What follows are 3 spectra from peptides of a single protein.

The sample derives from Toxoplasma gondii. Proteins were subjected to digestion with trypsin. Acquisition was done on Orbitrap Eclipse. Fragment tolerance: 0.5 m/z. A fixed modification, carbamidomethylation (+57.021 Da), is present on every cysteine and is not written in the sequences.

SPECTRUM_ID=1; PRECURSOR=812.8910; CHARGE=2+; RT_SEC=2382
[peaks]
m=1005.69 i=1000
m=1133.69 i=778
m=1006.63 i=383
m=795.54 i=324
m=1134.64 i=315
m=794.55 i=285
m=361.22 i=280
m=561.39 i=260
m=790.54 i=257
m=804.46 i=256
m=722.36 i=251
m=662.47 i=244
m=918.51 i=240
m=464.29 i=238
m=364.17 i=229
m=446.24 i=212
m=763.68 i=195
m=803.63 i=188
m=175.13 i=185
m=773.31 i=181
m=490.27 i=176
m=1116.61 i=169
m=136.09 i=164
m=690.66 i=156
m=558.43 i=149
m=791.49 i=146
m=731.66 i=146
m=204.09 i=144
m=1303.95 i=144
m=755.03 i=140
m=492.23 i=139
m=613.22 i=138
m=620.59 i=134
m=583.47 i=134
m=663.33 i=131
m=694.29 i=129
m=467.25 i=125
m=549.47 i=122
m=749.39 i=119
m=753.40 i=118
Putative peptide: YGTGIQSQQTAEWR (prob. 0.99)
Annotation: 175.13 y1; 490.27 y3; 561.39 y4; 662.47 y5; 790.54 y6; 918.51 y7; 1005.69 y8; 1133.69 y9; 1303.95 y11; 731.66 y13++; 492.23 b5; 620.59 b6; 1116.61 y9-NH3; 464.29 a5; 361.22 y2 or b4-H2O; 663.33 y5 isotope; 791.49 y6 isotope; 1006.63 y8 isotope; 1134.64 y9 isotope

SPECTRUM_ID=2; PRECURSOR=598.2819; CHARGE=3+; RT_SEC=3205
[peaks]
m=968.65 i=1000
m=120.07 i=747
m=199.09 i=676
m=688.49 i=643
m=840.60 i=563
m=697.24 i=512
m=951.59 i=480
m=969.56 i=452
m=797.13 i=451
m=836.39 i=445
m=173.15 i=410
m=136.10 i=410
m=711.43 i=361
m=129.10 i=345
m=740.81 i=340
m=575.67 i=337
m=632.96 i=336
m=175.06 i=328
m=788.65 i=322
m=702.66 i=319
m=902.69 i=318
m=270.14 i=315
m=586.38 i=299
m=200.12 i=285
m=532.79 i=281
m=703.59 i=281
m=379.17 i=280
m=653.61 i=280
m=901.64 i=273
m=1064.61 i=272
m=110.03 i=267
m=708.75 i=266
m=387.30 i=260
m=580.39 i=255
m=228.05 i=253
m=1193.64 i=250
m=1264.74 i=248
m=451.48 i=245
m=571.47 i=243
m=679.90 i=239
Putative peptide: ISSLQAELDSYCHNR (prob. 0.99)
Annotation: 175.06 y1; 586.38 y4; 836.39 y6; 951.59 y7; 1064.61 y8; 532.79 y8++; 1193.64 y9; 1264.74 y10; 632.96 y10++; 697.24 y11++; 797.13 y13++; 840.60 y14++; 270.14 b3-H2O; 173.15 a2; 110.03 imm. H; 136.10 imm. Y

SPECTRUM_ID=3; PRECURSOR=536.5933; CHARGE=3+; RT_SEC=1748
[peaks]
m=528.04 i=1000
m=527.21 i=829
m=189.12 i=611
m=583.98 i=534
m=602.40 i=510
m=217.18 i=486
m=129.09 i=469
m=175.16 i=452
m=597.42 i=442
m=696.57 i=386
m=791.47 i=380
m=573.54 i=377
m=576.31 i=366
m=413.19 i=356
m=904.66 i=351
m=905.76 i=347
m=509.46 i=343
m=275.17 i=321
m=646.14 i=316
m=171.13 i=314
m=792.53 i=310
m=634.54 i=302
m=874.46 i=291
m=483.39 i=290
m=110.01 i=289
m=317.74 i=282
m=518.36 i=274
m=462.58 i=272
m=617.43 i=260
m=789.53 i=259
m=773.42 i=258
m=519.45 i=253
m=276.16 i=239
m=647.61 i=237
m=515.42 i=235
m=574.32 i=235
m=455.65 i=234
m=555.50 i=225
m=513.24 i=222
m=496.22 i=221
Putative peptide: SETSGELLSQHYTR (prob. 0.99)
Annotation: 175.16 y1; 576.31 y4; 791.47 y6; 509.46 y8++; 602.40 y10++; 646.14 y11++; 696.57 y12++; 217.18 b2; 773.42 y6-H2O; 189.12 a2; 904.66 y7 or b9; 110.01 imm. H

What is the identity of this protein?
Microneme protein MIC13 (MIC13, A0A125YWL1).

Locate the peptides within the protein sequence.
ISSLQAELDSYCHNR (50-64), YGTGIQSQQTAEWR (85-98), SETSGELLSQHYTR (219-232).

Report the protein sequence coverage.
The sequence coverage is 43 of 468 residues, equal to 9%.